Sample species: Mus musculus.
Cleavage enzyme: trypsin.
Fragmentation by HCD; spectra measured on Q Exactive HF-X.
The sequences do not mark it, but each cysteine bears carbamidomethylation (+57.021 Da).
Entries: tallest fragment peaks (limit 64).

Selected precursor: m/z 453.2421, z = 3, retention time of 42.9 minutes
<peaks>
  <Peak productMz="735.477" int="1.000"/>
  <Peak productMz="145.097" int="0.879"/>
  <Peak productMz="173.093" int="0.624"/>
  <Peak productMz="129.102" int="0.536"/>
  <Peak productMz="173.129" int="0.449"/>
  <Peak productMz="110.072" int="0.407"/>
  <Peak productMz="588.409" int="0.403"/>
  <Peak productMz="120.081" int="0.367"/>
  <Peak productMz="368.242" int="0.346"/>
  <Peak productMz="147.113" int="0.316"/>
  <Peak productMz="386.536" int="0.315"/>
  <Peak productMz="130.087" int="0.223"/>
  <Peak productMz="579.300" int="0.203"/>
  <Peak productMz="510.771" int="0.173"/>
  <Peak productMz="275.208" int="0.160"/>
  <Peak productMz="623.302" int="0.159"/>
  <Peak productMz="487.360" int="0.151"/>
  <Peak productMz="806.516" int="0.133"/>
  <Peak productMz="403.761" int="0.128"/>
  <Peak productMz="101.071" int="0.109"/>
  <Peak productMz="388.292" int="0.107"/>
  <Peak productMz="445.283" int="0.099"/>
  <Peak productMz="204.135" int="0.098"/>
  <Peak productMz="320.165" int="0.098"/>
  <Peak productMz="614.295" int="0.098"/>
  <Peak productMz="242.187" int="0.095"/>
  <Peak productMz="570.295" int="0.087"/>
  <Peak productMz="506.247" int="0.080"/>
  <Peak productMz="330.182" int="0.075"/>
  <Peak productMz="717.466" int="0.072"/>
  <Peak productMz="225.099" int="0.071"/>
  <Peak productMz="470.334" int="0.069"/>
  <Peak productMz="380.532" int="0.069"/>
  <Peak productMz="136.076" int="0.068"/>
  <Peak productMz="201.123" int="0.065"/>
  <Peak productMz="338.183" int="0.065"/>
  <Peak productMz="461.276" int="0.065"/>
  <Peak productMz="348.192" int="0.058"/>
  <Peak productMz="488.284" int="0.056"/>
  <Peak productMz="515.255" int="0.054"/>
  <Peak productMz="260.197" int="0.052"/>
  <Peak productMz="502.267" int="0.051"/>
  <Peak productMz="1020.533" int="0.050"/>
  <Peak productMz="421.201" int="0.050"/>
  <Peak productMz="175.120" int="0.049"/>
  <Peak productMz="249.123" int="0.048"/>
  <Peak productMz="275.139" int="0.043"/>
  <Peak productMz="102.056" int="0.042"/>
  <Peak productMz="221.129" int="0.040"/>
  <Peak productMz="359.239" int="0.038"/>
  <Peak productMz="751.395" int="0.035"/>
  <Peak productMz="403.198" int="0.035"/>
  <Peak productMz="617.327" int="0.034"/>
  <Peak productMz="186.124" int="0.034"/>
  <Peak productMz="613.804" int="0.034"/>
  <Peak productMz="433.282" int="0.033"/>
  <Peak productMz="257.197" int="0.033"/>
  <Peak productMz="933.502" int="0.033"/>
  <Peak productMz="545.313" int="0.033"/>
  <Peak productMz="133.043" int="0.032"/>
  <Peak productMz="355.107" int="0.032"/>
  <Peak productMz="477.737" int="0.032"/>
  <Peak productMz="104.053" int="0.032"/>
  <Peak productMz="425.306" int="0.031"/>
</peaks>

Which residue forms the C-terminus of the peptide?
Lysine (K).

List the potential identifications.
SLHSMTRPMIGK, probability 0.99

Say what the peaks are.
ion	m/z
immonium M	104.053
immonium H	110.072
y1-18	129.102
y1-17	130.087
y1	147.113
a2	173.129
y2-18	186.124
b2	201.123
y2	204.135
b3	338.183
y10^3	386.536
y9^2	510.771
y5	545.313
y10-18^2	570.295
y10^2	579.300
y8	933.502
y9	1020.533